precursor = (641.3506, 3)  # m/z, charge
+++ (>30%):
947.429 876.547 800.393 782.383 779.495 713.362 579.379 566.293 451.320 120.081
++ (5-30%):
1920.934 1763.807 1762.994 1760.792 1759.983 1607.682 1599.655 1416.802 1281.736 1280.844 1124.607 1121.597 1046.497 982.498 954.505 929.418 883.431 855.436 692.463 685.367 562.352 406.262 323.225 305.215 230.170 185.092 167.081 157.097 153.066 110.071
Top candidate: (tmtpro)-TC(cam)FSM(ox)VPSLQK(tmtpro)
Posterior probability: 0.99
Modified residues: a TMTpro tag on the N-terminus, carbamidomethylation on C2, oxidation on M5 and a TMTpro tag on K11; Chemical formula: C72[13C]14H142N16[15N]4O24S2; Backbone bonds with an ion: 10 of 10; From protein: Isochorismatase domain containing 2A (Isoc2a, A0A8I6GL72); Location: 83-93; Species: Rattus norvegicus; Measured neutral mass: 1921.030 Da; Residues whose order the peaks leave open: none
Peak assignments: 451.32 = y1, 579.38 = y2, 692.46 = y3, 779.50 = y4, 876.55 = y5, 406.26 = b1, 566.29 = b2, 713.36 = b3, 800.39 = b4, 947.43 = b5, 1046.50 = b6, 562.35 = y2-NH3, 782.38 = b4-H2O, 883.43 = b5-CH4SO, 929.42 = b5-H2O, 982.50 = b6-CH4SO, 685.37 = a3, 157.10 = int PS-CO, 167.08 = int PS-H2O, 185.09 = int PS, 120.08 = imm. F, 305.22 = whole tag

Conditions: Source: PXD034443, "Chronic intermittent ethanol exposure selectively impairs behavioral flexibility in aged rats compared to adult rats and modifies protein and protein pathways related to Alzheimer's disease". Sample source (organism): Rattus norvegicus. Sample details: material: hippocampus; time: aged (70 weeks old at start); tmt mix: ethanol gavage and water gavage rats; fraction: 13. The proteins underwent trypsin digestion. Analysis was carried out on Q Exactive HF.